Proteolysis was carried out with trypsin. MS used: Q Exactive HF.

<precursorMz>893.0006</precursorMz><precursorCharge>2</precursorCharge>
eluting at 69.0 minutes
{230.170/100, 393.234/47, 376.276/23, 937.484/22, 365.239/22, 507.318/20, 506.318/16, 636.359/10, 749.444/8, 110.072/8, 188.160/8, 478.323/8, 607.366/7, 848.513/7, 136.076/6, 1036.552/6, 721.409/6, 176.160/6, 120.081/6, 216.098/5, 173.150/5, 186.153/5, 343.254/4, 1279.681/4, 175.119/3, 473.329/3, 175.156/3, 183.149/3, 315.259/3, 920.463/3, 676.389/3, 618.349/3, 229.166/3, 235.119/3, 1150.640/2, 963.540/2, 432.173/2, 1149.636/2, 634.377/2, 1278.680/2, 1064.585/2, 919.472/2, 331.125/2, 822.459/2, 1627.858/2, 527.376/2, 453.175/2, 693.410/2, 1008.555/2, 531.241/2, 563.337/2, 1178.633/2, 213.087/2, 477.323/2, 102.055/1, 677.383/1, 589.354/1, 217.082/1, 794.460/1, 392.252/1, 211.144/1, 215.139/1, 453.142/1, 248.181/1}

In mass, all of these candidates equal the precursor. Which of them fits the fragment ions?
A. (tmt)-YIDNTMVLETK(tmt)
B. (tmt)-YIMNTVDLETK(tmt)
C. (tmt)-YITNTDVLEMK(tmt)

It is C, (tmt)-YITNTDVLEMK(tmt).

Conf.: 0.99
Ion assignments:
102.055: Imm-E
136.076: Imm-Y
215.139: int(IT)
216.098: int(TN)
217.082: int(TD)
230.170: intact tag
331.125: int(NTD)
365.239: a1
376.276: y1
393.234: b1
432.173: int(TNTD)
478.323: a2
506.318: b2
507.318: y2
589.354: b3-H2O
607.366: b3
618.349: y3-H2O
636.359: y3
693.410: a4
721.409: b4
749.444: y4
794.460: a5
822.459: b5
848.513: y5
919.472: b6-H2O
920.463: b6-NH3
937.484: b6
963.540: y6
1008.555: a7
1036.552: b7
1064.585: y7
1149.636: b8
1150.640: b8 iso1
1178.633: y8
1278.680: b9
1279.681: y9